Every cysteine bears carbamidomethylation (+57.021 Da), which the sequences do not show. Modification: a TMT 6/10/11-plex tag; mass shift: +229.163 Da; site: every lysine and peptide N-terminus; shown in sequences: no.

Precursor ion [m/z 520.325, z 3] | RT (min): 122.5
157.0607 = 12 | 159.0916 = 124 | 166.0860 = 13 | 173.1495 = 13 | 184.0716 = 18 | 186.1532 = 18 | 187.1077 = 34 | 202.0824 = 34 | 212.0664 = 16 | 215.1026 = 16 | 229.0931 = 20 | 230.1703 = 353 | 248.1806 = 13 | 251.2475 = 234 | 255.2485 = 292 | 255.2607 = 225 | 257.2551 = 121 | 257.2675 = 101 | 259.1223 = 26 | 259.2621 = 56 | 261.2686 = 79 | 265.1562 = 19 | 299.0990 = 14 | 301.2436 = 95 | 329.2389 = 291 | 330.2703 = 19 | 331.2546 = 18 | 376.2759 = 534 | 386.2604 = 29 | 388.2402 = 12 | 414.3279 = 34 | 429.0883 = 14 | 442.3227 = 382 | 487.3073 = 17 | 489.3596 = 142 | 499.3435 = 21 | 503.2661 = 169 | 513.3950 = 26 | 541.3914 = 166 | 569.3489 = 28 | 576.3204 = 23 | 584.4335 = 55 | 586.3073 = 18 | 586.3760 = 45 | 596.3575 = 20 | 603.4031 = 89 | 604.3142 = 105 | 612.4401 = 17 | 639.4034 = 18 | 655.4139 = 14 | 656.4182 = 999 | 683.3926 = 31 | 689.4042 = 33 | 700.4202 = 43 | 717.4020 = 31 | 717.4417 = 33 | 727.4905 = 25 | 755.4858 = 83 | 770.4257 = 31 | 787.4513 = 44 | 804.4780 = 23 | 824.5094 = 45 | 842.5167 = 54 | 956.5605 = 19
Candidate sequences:
* VLVDVSNNLK (99%)
Intensity explained: 63%
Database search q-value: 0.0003
From protein: STEAP family member 4 (A0A3Q2FQP2)
Protein positions: 104-113
Protein's organism: Cyprinodon variegatus
Annotated peaks:
376.2759	y1
489.3596	y2
603.4031	y3
717.4417	y4
804.4780	y5
329.2389	b1
442.3227	b2
541.3914	b3
656.4182	b4
755.4858	b5
842.5167	b6
956.5605	b7
586.3760	y3-NH3
700.4202	y4-NH3
787.4513	y5-NH3
824.5094	b6-H2O
301.2436	a1
414.3279	a2
513.3950	a3
727.4905	a5
184.0716	int SN-H2O
187.1077	int VS
202.0824	int SN
215.1026	int VD
229.0931	int NN
230.1703	tag ion

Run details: The sample material stems from Cyprinodon variegatus. Conditions of this sample: run type: fraction series; material: liver; sex: male; TMT mix: 5 ethinyl estradiol 100 ng/L pools and 5 solvent control (DMSO) pools; time: 7 days exposure. Proteins were cut into peptides with trypsin. The instrument in this experiment was LTQ Orbitrap Elite.